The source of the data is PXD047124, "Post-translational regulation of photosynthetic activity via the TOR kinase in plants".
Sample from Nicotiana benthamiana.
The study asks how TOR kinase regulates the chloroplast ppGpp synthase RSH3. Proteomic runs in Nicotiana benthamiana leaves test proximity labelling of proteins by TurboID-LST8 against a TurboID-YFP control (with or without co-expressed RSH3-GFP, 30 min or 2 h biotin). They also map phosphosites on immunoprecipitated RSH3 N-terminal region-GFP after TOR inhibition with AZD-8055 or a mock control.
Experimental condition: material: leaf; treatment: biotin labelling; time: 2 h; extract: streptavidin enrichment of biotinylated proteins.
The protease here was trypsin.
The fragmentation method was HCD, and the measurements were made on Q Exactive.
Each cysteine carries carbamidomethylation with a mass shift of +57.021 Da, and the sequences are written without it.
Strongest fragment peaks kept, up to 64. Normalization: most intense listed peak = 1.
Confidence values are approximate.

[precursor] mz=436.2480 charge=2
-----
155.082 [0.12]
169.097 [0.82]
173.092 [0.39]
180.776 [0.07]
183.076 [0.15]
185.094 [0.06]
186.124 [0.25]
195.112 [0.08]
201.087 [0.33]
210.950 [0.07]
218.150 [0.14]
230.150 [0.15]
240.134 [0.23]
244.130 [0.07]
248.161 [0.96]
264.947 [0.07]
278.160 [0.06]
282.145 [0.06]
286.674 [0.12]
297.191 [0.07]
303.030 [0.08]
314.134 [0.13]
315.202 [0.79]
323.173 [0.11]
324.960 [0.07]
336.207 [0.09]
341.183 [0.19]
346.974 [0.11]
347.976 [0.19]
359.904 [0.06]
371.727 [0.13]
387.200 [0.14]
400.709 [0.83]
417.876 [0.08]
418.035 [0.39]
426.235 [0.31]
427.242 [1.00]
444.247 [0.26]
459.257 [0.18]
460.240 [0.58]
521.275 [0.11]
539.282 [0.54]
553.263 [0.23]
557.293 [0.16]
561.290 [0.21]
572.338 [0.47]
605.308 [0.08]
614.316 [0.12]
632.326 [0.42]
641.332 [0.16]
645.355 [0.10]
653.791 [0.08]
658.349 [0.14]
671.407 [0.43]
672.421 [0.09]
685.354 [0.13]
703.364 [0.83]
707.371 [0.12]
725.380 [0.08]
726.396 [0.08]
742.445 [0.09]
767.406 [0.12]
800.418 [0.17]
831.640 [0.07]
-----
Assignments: [(218.150, "y2 +AK"), (315.202, "y3 +P"), (444.247, "y4 +E"), (572.338, "y5 +K"), (286.674, "y5++"), (671.407, "y6 +V"), (336.207, "y6++"), (742.445, "y7 +A"), (371.727, "y7++"), (201.087, "b2 +EA"), (557.293, "b5 +VKE"), (725.380, "b7 +PA"), (297.191, "y3-H2O"), (426.235, "y4-H2O"), (278.160, "y5-NH3++"), (183.076, "b2-H2O"), (282.145, "b3-H2O"), (539.282, "b5-H2O"), (707.371, "b7-H2O"), (173.092, "a2"), (427.242, "precursor-H2O++")]
Candidate: EAVKEPAK
Assignment confidence: 99%
Formula: C38H66N10O13 | Calculated mass: 870.4811 Da | Mass error: +0.4 ppm | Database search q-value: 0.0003 | From protein: Heat shock 70 kDa protein 15-like (LOC107784103, A0A1S3Z8Y2) | Residues: 512-519 | Observed mass: 870.481 Da | Order not shown by the fragments: none